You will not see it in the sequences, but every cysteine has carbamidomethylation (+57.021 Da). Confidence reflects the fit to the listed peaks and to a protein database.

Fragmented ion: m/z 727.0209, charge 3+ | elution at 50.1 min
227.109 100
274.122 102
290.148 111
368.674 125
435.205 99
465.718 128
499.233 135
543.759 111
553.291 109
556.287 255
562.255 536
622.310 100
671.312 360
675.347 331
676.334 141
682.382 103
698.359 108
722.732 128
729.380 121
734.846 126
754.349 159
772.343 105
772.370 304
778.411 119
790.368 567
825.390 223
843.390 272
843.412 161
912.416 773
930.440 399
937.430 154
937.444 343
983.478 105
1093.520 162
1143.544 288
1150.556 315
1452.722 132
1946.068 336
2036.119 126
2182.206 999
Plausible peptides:
#1 (fo)-RGTGGVDTASVGGVFDISNADR, probability 85%
PTMs: formylation on the N-terminus; Formula: C89H143N29O35; Mass error: +4.9 ppm; Residues the ladder does not order: R1-V6, S18-A20, D21-R22
Identified fragments: b_10-H2O (912.416) | y_7 (790.368) | y_5 (562.255) | b_10 (930.440) | b_7 (671.312) | y_8 (937.444) | y_6 (675.347) | y_11 (1150.556) | b_8 (772.370) | b_13 (1143.544) | b_9 (843.390) | b_6 (556.287) | b_9-H2O (825.390) | y_10 (1093.520) | b_8-H2O (754.349) | b_10++ (465.718) | b_12++ (543.759) | y_2 (290.148)

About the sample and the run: Washes in PBS with protease inhibitors; SDS lysis, TCEP reduction, chloroacetamide alkylation, S-Trap trypsin digestion; nano-LC on Aurora C18 column, 70-min gradient; timsTOF Pro positive-mode DDA-PASEF. Experimental condition: extract: PBS wash with protease inhibitors. The peptides result from digestion with trypsin. The experiment used timsTOF Pro as its mass spectrometer.